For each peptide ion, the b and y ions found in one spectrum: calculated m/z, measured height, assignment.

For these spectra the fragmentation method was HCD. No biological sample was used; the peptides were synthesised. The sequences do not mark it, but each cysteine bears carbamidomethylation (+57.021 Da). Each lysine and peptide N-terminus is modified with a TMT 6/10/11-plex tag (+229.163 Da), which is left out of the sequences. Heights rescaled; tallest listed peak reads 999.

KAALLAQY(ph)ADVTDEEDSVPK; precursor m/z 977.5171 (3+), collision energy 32
365.255 : 50 b3^2,
376.276 : 90 y1,
421.797 : 110 b4^2,
473.328 : 999 y2,
478.339 : 160 b5^2,
513.857 : 170 b6^2,
572.397 : 60 y3,
577.887 : 210 b7^2,
587.428 : 40 b1,
658.465 : 30 b2,
659.429 : 160 y4,
699.402 : 240 b8^2,
729.502 : 40 b3,
734.920 : 130 b9^2,
774.456 : 100 y5,
792.434 : 689 b10^2,
841.968 : 220 b11^2,
842.586 : 40 b4,
892.492 : 30 b12^2,
903.498 : 80 y6,
950.005 : 120 b13^2,
955.670 : 110 b5,
1014.526 : 100 b14^2,
1026.708 : 80 b6,
1032.541 : 80 y7,
1079.048 : 50 b15^2,
1136.561 : 60 b16^2,
1137.043 : 50 y18^2,
1147.568 : 100 y8,
1154.766 : 40 b7,
1180.077 : 20 b17^2,
1229.611 : 20 b18^2,
1248.616 : 140 y9,
1347.684 : 30 y10,
1397.796 : 20 b8,
1462.711 : 30 y11,
1533.748 : 30 y12,
1583.860 : 20 b10,
1682.928 : 10 b11

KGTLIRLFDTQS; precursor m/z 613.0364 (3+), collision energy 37
106.050 : 381 y1,
234.108 : 190 y2,
294.218 : 333 b1^2,
322.728 : 143 b2^2,
335.156 : 48 y3,
373.252 : 381 b3^2,
429.794 : 761 b4^2,
486.336 : 523 b5^2,
564.387 : 238 b6^2,
620.929 : 48 b7^2,
694.463 : 95 b8^2,
751.977 : 999 b9^2,
802.500 : 238 b10^2,
866.530 : 48 b11^2,
979.521 : 48 y8,
1092.605 : 48 y9,
1250.674 : 143 y11

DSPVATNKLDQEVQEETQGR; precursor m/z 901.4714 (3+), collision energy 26
175.119 : 40 y1,
232.140 : 30 y2,
345.197 : 170 b1,
360.199 : 20 y3,
432.229 : 110 b2,
461.247 : 100 y4,
590.289 : 80 y5,
628.350 : 40 b4,
636.372 : 110 b8^2,
692.914 : 150 b9^2,
699.387 : 30 b5,
719.332 : 30 y6,
750.427 : 999 b10^2,
800.435 : 30 b6,
814.456 : 80 b11^2,
847.390 : 70 y7,
878.978 : 220 b12^2,
894.968 : 30 y13^2,
928.512 : 170 b13^2,
946.459 : 90 y8,
951.990 : 50 y14^2,
992.541 : 90 b14^2,
1002.513 : 60 y15^2,
1038.032 : 50 y16^2,
1057.062 : 160 b15^2,
1075.501 : 20 y9,
1121.584 : 170 b16^2,
1136.093 : 190 y18^2,
1179.609 : 230 y19^2,
1203.560 : 320 y10,
1236.137 : 30 b18^2,
1264.648 : 70 b19^2,
1318.587 : 60 y11,
1431.671 : 20 y12

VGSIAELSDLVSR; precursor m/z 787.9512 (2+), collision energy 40
175.119 : 460 y1,
262.151 : 130 y2,
329.239 : 260 b1,
361.219 : 80 y3,
386.260 : 150 b2,
473.292 : 340 b3,
474.303 : 999 y4,
586.376 : 260 b4,
589.330 : 60 y5,
657.413 : 280 b5,
676.362 : 50 y6,
786.456 : 470 b6,
789.446 : 160 y7,
899.540 : 80 b7,
918.489 : 50 y8,
986.572 : 30 b8,
989.526 : 110 y9,
1101.599 : 320 b9,
1102.610 : 150 y10,
1189.642 : 40 y11,
1214.683 : 40 b10,
1246.664 : 190 y12,
1313.751 : 10 b11

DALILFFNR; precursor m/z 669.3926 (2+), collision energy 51
175.119 : 360 y1,
289.162 : 60 y2,
345.197 : 639 b1,
416.234 : 809 b2,
436.230 : 40 y3,
529.318 : 999 b3,
583.299 : 30 y4,
642.402 : 380 b4,
696.383 : 20 y5,
755.486 : 60 b5,
809.467 : 10 y6,
993.588 : 20 y8

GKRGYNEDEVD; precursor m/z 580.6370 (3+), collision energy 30
134.045 : 114 y1,
233.113 : 126 y2,
400.779 : 25 b3^2,
567.843 : 25 b6^2,
632.364 : 25 b7^2,
689.878 : 316 b8^2,
754.399 : 999 b9^2,
803.933 : 139 b10^2

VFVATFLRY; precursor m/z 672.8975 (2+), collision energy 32
182.081 : 50 y1,
329.239 : 629 b1,
338.182 : 50 y2,
451.266 : 30 y3,
476.307 : 290 b2,
575.375 : 270 b3,
582.361 : 589 b8^2,
598.335 : 50 y4,
646.413 : 290 b4,
699.382 : 90 y5,
747.460 : 500 b5,
770.420 : 300 y6,
869.488 : 280 y7,
894.529 : 380 b6,
1007.613 : 210 b7,
1016.556 : 999 y8

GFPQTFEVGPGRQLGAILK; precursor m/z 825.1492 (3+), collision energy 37
287.192 : 529 b1,
376.276 : 729 y1,
434.260 : 999 b2,
489.360 : 360 y2,
531.313 : 30 b3,
602.444 : 180 y3,
641.414 : 100 y10^2,
659.371 : 160 b4,
669.925 : 220 y11^2,
673.481 : 120 y4,
719.459 : 619 y12^2,
730.502 : 440 y5,
751.901 : 190 b12^2,
760.419 : 210 b5,
783.980 : 130 y13^2,
843.586 : 180 y6,
857.514 : 110 y14^2,
872.473 : 30 b14^2,
907.488 : 140 b6,
908.038 : 160 y15^2,
936.502 : 150 b16^2,
971.645 : 120 y7,
972.067 : 60 y16^2,
993.044 : 110 b17^2,
1020.594 : 779 y17^2,
1036.530 : 370 b7,
1049.586 : 110 b18^2,
1094.128 : 100 y18^2,
1135.599 : 160 b8,
1192.620 : 110 b9

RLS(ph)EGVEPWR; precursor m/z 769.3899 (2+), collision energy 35
175.119 : 709 y1,
361.198 : 20 y2,
386.271 : 410 b1,
458.251 : 999 y3,
499.355 : 100 b2,
587.294 : 80 y4,
686.362 : 40 y5,
743.383 : 270 y6,
872.426 : 120 y7,
1080.529 : 30 b7

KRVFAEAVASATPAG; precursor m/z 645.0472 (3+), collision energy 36
147.076 : 40 y2,
244.129 : 999 y3,
345.177 : 60 y4,
372.268 : 20 b2^2,
495.337 : 10 b4^2,
530.855 : 20 b5^2,
595.377 : 190 b6^2,
630.895 : 410 b7^2,
680.429 : 490 b8^2,
715.948 : 599 b9^2,
759.464 : 779 b10^2,
794.982 : 500 b11^2,
845.506 : 290 b12^2

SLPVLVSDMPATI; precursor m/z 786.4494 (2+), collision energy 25
233.150 : 180 y2,
304.187 : 20 y3,
401.239 : 949 y4,
430.286 : 70 b2,
532.280 : 70 y5,
626.407 : 100 b4,
734.339 : 50 y7,
739.492 : 270 b5,
838.560 : 420 b6,
925.592 : 60 b7,
1040.619 : 400 b8,
1171.659 : 999 b9,
1339.749 : 70 b11

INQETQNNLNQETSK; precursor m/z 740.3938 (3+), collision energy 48
343.254 : 769 b1,
376.276 : 739 y1,
457.297 : 869 b2,
463.308 : 689 y2,
564.355 : 659 y3,
585.356 : 879 b3,
693.398 : 260 y4,
714.398 : 999 b4,
815.446 : 350 b5,
943.505 : 130 b6,
1057.548 : 120 b7